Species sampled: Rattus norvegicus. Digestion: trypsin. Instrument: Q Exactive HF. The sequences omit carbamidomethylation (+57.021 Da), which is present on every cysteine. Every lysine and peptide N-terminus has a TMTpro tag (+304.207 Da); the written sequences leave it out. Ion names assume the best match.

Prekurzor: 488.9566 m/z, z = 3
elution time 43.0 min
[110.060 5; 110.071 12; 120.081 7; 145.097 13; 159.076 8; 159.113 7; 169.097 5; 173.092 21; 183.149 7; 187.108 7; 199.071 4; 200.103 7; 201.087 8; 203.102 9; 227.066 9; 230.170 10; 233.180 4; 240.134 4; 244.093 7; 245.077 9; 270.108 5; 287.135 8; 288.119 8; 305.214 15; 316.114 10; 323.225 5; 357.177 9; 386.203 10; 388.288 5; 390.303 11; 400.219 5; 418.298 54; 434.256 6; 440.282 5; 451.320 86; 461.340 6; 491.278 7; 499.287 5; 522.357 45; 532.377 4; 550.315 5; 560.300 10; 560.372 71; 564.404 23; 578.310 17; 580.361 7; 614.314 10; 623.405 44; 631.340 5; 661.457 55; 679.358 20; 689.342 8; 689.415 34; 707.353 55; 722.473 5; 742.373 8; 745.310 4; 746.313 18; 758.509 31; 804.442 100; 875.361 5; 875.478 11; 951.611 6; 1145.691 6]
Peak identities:
305.214 cleaved tag
434.256 b1
451.320 y1
491.278 b2
550.315 a3
560.300 b3-H2O
564.404 y2
578.310 b3
661.457 y3
679.358 a4
689.342 b4-H2O
707.353 b4
758.509 y4
Proposed peptide: EGSEPPLK
ID confidence: near certain, 99%
Molecular formula: C53[13C]14H111N11[15N]4O20
Theoretical neutral mass: 1463.8481 Da
Mass error: -0.1 ppm
Share of listed intensity explained: 33%
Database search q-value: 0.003
Source protein: Cell adhesion molecule 3 (Cadm3, Q1WIM3)
Protein positions: 268-275
Protein's organism: Rattus norvegicus
Observed mass: 1463.848 Da